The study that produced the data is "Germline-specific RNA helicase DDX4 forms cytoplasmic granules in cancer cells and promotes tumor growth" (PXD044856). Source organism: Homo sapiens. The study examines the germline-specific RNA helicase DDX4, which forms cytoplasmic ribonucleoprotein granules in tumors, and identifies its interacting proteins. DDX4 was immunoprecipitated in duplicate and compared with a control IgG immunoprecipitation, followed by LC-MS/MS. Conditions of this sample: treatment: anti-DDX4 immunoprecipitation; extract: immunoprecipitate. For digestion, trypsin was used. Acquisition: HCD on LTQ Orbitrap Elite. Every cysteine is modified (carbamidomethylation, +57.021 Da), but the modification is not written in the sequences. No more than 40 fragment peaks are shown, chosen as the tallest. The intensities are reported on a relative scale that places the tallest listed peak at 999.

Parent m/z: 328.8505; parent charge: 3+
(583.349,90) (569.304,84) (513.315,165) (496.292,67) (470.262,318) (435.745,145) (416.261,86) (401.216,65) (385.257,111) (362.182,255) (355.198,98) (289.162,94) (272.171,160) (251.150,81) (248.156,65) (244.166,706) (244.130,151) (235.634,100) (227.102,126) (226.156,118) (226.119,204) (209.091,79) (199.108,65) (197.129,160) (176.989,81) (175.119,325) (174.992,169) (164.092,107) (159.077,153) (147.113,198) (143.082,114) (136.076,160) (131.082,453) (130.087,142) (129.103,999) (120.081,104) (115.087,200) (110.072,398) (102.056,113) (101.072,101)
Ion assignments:
147.113	y1 +K
244.166	y2 +P
470.262	y4 +PE
235.634	y4²⁺
583.349	y5 +I
159.077	b2 +SA
129.103	y1-H2O
130.087	y1-NH3
226.156	y2-H2O
355.198	y3-H2O
131.082	a2
102.056	imm(E)
Likeliest peptide: SADKIPEPK (0.99)
PTMs: none
Precursor mass error: +0.9 ppm
Intensity explained: 47%
Bond coverage: 5 of 8
Protein match: Protein PRRC2C (PRRC2C, Q9Y520)
Neutral mass: 983.530 Da